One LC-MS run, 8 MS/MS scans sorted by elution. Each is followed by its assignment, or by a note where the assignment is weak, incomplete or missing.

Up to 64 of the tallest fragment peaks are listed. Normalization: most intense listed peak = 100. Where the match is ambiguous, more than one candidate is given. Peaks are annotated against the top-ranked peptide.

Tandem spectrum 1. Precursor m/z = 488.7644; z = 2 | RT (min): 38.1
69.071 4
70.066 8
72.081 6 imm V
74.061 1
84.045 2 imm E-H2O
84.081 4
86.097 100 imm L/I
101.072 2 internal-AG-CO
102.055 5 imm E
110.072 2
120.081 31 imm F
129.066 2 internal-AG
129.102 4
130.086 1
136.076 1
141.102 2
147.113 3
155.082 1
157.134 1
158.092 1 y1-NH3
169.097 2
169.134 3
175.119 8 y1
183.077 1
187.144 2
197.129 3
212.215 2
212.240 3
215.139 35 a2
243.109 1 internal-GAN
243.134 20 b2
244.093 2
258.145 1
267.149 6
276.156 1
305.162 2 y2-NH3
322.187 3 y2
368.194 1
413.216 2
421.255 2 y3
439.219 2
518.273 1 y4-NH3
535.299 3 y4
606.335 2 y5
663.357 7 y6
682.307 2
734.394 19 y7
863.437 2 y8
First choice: IEAGANVFR (confident, 99%)
Cleavage: one end was not made by the enzyme

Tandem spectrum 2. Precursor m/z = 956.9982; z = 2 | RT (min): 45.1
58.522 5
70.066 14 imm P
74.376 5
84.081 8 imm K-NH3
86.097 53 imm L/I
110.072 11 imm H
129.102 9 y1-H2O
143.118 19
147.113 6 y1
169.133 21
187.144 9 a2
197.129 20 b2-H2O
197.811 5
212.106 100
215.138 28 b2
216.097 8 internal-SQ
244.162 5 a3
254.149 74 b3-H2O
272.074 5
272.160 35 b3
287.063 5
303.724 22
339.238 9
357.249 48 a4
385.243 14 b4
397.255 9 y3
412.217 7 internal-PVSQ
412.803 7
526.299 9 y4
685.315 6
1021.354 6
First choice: LTGIPVSQM(ox)GASDIEHLK isolated at M+1 (probable, 90%)

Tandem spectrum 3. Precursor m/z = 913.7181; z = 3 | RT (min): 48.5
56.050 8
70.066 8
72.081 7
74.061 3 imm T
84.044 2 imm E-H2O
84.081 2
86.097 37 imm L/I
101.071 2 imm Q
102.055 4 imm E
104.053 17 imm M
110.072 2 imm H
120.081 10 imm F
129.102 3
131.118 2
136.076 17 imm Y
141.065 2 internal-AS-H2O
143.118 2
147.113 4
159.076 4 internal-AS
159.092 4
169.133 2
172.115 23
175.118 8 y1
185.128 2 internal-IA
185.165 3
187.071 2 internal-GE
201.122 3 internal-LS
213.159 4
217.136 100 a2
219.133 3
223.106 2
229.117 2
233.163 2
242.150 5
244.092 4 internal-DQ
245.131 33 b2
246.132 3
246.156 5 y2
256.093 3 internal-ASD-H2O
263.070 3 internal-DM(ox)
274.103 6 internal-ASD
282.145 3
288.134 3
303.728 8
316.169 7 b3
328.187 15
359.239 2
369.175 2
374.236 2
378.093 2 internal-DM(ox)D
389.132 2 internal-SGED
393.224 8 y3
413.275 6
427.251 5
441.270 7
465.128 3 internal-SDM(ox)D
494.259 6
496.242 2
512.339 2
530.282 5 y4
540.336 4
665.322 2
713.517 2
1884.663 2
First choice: MIASDM(ox)DGTFLSGEDSYDQEHFAR isolated at M+1 (likely, 75%)

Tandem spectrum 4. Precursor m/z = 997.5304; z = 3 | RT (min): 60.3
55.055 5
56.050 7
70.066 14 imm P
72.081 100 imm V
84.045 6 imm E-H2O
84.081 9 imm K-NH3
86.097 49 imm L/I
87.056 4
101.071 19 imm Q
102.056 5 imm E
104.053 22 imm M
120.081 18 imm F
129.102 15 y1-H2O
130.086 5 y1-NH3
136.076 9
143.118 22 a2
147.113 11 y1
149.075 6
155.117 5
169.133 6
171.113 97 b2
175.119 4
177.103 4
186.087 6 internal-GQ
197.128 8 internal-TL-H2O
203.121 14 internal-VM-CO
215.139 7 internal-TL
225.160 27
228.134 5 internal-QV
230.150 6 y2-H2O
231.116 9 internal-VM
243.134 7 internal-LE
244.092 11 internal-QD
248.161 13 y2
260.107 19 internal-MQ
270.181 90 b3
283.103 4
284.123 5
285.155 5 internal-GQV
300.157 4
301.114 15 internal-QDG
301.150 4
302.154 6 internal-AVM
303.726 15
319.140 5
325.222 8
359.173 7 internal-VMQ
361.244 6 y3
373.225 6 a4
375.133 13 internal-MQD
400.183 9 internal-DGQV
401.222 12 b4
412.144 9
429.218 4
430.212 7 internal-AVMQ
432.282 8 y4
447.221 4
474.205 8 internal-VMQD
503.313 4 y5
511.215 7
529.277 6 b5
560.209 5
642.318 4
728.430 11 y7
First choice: VAVMQDGQVLEEGSTLDIFTKPQAALTK isolated at M+1 (probable, 90%)

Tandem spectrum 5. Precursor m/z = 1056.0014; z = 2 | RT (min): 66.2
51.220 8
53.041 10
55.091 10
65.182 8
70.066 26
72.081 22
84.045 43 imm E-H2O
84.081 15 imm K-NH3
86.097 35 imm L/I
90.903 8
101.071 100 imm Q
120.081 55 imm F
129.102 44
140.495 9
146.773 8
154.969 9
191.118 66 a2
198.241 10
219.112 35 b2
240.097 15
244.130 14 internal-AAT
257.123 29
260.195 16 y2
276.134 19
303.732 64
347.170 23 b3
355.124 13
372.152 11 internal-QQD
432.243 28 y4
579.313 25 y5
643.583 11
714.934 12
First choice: AFQQDDEGAATLGDIFGDKL (probable, 85%)
Cleavage: one end was not made by the enzyme

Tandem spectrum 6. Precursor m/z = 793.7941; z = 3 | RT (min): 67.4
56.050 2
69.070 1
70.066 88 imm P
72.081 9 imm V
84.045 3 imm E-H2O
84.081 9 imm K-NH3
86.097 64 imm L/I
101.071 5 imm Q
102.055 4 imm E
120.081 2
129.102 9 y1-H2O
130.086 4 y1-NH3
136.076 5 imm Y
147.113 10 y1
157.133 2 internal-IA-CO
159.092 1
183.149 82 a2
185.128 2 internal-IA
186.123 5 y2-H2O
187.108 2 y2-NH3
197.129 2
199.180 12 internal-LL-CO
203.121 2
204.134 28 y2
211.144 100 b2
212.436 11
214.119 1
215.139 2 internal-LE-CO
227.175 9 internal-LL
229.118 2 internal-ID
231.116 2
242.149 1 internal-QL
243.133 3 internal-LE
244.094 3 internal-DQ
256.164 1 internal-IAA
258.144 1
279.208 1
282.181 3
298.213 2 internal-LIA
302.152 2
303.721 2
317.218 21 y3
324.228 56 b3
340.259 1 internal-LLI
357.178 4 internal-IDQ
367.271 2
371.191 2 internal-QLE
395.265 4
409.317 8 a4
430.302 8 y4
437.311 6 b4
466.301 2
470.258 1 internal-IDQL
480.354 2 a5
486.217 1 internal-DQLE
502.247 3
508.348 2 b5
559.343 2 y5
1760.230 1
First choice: PLLIAADVYRPAAIDQLEILGK (probable, 90%)

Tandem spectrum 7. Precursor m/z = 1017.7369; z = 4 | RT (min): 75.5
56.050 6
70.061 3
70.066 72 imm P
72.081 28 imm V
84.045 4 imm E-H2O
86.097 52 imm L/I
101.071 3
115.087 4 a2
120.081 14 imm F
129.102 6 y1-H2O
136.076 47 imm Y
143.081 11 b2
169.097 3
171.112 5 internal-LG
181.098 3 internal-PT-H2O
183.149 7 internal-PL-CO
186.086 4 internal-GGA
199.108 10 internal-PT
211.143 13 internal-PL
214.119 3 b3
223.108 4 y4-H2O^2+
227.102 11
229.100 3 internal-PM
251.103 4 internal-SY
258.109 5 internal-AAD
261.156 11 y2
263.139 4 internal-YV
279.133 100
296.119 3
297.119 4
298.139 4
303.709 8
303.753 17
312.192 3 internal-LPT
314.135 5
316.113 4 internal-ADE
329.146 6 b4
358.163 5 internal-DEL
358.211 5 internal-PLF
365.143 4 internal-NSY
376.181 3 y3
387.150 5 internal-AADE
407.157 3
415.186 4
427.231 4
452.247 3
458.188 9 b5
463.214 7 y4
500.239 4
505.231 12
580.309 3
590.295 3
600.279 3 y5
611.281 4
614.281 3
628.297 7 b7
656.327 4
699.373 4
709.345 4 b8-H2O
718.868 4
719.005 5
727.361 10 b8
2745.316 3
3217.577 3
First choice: AAADELGVPLFSYIGGM(ox)NSYVLPTPMMNVIN(deam)GGAHSDNK (unlikely, 35%) or AAADELGVPLFSYIGGMNSYVLPTPM(ox)MNVINGGAHSDNK isolated at M+1 (unlikely, 15%) or AAADELGVPLFSYIGGM(ox)N(deam)SYVLPTPMMNVINGGAHSDNK (unlikely, 10%) or AAADELGVPLFSYIGGMNSYVLPTPMM(ox)NVINGGAHSDNK isolated at M+1 (unlikely, 10%)

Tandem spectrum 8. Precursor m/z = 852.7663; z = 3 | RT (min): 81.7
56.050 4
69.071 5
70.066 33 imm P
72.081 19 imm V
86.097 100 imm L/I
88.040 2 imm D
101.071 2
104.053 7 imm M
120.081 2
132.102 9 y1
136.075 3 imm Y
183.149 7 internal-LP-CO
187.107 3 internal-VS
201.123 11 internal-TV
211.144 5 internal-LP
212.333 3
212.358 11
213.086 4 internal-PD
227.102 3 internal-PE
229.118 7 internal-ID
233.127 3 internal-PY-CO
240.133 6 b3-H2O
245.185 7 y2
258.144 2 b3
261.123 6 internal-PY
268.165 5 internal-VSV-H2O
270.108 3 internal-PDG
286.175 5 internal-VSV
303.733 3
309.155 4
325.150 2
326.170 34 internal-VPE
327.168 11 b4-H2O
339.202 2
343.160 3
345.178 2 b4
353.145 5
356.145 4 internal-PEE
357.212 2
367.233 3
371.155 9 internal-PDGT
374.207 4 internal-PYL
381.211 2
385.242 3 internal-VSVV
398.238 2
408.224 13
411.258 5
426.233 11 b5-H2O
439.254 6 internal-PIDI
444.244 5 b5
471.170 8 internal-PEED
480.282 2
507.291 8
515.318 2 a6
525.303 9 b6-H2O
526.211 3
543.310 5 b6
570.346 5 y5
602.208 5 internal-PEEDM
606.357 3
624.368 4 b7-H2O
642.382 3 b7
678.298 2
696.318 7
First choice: GTVSVVVPEEDMPYLPDGTPIDIL (probable, 90%)
Cleavage: one end was not made by the enzyme

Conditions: organism=Fructobacillus tropaeoli. The study examines how the lactic acid bacterium Fructobacillus tropaeoli CRL 2034 makes selenoproteins. Cells were grown with 0 or 5 ppm selenium, and their cell-free extracts were separated by size-exclusion chromatography with selenium detection by ICP-MS. The main selenium peak was then digested and analysed by shotgun proteomics. The sample: strain: CRL 2034; material: cell-free extract; medium: MRSf; time: 24 h growth; extract: size-exclusion chromatography selenium peak fraction, trypsin digest. Protease for the digest: trypsin. For these measurements the instrument was Q Exactive HF and fragmentation was done by HCD.